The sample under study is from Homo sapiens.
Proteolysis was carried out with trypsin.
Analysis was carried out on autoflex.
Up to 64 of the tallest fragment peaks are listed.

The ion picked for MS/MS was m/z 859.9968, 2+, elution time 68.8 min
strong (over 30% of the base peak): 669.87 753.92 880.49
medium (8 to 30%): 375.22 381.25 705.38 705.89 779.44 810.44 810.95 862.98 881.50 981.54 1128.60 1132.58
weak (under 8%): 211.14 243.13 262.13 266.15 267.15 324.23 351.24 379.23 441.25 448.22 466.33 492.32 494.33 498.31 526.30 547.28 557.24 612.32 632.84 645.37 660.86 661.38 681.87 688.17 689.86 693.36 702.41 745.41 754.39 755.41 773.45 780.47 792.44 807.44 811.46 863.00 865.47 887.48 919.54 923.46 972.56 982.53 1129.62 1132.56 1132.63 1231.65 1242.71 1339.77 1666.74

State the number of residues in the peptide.
16 amino acid residues.

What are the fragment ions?
266.15 PAP internal, 375.22 y3+, 379.23 LPAP internal, 381.25 b4+, 526.30 PAPLF internal, 660.86 y12-H2O++, 669.87 y12++, 705.38 y13++, 745.41 y14-NH3++, 753.92 y14++, 779.44 y7+, 880.49 y8+, 981.54 y9+, 1128.60 y10+

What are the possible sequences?
1. VLPAPLFTTPGHLLDK | firm, 99%

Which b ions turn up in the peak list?
b4.